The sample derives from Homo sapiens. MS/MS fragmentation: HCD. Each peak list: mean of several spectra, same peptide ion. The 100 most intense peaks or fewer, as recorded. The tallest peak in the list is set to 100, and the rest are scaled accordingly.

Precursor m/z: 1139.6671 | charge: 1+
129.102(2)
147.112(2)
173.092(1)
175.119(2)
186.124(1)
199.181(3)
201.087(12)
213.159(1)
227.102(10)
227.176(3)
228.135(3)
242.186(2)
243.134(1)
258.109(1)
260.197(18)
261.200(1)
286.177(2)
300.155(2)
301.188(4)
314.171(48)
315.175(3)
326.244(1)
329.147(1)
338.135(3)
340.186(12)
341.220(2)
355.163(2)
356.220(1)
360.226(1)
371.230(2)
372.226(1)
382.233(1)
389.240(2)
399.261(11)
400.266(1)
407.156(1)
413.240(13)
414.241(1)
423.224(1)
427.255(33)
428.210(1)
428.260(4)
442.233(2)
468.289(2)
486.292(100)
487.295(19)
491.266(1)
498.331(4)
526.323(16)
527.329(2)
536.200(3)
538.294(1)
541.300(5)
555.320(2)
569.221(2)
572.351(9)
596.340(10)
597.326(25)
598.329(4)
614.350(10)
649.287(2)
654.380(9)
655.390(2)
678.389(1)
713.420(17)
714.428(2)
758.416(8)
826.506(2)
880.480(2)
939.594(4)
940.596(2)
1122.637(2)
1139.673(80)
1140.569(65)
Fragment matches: [(129.102, "y(1)-H2O"), (147.112, "y(1)"), (173.092, "a(2)"), (199.181, "internal-LI-CO"), (201.087, "b(2)"), (213.159, "internal-IV"), (227.102, "internal-PE"), (227.176, "internal-LI"), (228.135, "internal-VQ"), (242.186, "y(2)-H2O"), (243.134, "internal-EL"), (260.197, "y(2)"), (261.200, "y(2) 13C"), (286.177, "a(3)"), (314.171, "b(3)"), (315.175, "b(3) 13C"), (326.244, "internal-LIV"), (340.186, "internal-PEL"), (341.220, "internal-IVQ"), (355.163, "internal-QPE"), (356.220, "internal-ELI"), (371.230, "y(3)-H2O"), (389.240, "y(3)"), (399.261, "a(4)"), (400.266, "a(4) 13C"), (427.255, "b(4)"), (428.260, "b(4) 13C"), (468.289, "y(4)-H2O"), (486.292, "y(4)"), (487.295, "y(4) 13C"), (498.331, "a(5)"), (526.323, "b(5)"), (527.329, "b(5) 13C"), (596.340, "y(5)-H2O"), (597.326, "y(5)-NH3"), (598.329, "y(5)-NH3 13C"), (614.350, "y(5)"), (654.380, "b(6)"), (655.390, "b(6) 13C"), (713.420, "y(6)"), (714.428, "y(6) 13C"), (826.506, "y(7)"), (880.480, "b(8)"), (939.594, "y(8)"), (940.596, "y(8) 13C"), (1122.637, "precursor-NH3"), (1139.673, "precursor")]
Top hit: AELIVQPELK, 99%
Modifications: none; Bond coverage: 8 of 9; Protein: Desmoplakin (DSP, P15924); Protein positions: 85-94; Stretches of unproven order: A1-E2